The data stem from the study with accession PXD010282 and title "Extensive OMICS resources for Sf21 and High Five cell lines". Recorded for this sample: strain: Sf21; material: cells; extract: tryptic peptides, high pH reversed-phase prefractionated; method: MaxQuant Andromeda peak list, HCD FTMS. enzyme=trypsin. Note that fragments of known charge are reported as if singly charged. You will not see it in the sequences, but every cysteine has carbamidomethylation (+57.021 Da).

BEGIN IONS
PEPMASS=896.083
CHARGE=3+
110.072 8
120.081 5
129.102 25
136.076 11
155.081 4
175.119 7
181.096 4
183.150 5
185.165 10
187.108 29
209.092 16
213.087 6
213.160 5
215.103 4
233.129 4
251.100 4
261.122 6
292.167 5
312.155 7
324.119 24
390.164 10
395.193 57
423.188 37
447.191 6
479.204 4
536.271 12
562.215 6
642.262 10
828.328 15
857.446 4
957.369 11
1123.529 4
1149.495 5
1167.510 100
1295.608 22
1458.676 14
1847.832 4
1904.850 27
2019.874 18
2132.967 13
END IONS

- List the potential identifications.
  EPDVLIDGPYEYKPIEGEYGSCR, probability 0.99

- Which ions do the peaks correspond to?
  - y1, 175.119
- y4, 479.204
- y5, 642.262
- y7, 828.328
- y8, 957.369
- y10, 1167.510
- y11, 1295.608
- y12, 1458.676
- y15, 1847.832
- y16, 1904.850
- y17, 2019.874
- y18, 2132.967
- y19^2, 1123.529
- y10-H2O, 1149.495
- b2-H2O, 209.092
- b3-H2O, 324.119
- b4-H2O, 423.188
- b5-H2O, 536.271
- int(GP), 155.081
- int(VL-CO), 185.165
- int(DV-CO), 187.108
- int(PD), 213.087
- int(VL), 213.160
- int(DV), 215.103
- int(PY-CO), 233.129
- int(PY), 261.122
- int(YK), 292.167
- int(PDV), 312.155
- int(PYE), 390.164
- int(GPYE), 447.191
- imm. Y, 136.076

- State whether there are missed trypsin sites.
  None present.

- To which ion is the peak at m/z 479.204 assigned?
  mz=479.204; ion=y4; description=the last 4 residues (GSCR), charge 1+